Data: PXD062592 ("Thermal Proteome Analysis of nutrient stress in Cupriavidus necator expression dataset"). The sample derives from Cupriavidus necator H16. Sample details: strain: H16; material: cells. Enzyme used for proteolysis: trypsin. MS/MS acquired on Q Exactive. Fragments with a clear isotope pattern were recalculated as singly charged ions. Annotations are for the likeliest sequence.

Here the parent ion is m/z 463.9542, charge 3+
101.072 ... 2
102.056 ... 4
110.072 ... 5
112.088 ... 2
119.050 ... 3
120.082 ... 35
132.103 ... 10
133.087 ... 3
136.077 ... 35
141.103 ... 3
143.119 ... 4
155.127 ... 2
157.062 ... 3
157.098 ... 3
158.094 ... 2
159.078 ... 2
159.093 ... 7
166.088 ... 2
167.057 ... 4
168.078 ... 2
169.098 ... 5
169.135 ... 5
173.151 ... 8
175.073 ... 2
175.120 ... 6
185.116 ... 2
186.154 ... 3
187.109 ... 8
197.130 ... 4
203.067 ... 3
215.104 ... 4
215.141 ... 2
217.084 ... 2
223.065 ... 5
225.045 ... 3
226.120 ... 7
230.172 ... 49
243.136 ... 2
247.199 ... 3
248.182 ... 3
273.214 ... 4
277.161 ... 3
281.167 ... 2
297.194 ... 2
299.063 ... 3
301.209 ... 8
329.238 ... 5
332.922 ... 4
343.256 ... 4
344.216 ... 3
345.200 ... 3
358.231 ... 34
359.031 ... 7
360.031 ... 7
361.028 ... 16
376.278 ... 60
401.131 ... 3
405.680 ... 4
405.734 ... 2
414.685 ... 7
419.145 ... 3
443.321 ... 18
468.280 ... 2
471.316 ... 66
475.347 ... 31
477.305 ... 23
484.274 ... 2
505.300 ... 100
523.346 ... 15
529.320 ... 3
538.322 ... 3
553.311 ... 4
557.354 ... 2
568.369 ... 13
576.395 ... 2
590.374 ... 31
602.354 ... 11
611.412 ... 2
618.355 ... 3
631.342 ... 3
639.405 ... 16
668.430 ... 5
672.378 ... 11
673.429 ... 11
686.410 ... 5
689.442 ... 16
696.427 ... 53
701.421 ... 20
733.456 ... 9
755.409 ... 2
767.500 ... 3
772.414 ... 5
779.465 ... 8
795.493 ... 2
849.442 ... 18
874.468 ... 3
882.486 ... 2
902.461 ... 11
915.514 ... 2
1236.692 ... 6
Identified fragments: 376.28 y1; 475.35 y2; 590.37 y3; 689.44 y4; 301.21 b1; 358.23 b2; 505.30 b3; 602.35 b4; 701.42 b5; 915.51 b7; 273.21 a1; 477.31 a3; 673.43 a5; 120.08 immonium F; 230.17 tag ion
Match: (+229.16)-AGFPVVDVK(+229.16)
Confidence: 99%
Error: -1.8 ppm
Intensity explained: 44%
Taxon: Cupriavidus necator
Order taken from the database: none